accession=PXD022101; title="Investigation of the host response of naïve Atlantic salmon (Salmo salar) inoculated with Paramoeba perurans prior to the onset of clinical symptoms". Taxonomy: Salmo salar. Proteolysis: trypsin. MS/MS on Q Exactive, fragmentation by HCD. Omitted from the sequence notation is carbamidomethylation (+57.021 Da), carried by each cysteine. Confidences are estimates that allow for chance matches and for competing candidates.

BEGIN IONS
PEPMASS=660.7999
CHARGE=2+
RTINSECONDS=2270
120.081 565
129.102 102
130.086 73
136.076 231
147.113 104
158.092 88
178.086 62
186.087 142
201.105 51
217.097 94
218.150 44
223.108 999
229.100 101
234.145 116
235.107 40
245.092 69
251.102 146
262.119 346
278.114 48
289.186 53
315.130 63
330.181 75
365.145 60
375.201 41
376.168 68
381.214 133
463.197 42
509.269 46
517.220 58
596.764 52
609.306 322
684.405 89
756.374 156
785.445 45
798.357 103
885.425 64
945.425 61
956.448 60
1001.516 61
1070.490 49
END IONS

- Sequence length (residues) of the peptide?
  Number of residues: 11.

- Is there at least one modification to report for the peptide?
  The answer is no.

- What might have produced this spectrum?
  SYNAEFPMFSK (confident, 99%)

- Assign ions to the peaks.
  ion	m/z
a2	223.108
imm F	120.081
y5	609.306
imm Y	136.076
y6	756.374
b2	251.102
int. NA	186.087
y3	381.214
y2	234.145
y1	147.113
y1-H2O	129.102
int. PM	229.100
int. FS-H2O	217.097
int. NA-CO	158.092
y1-NH3	130.086
int. FPM	376.168
y7	885.425
int. NAE	315.130
y8	956.448
b3	365.145
int. PM-CO	201.105
y9	1070.490
int. YN	278.114
int. PMFS	463.197
int. FS	235.107

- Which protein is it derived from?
  phospholipid-hydroperoxide glutathione peroxidase (gpx4a, A0A1S3MM00), residues 125 to 135.

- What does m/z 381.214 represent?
  Peak at m/z 381.214, assigned y3: the last 3 residues (FSK), charge 1+.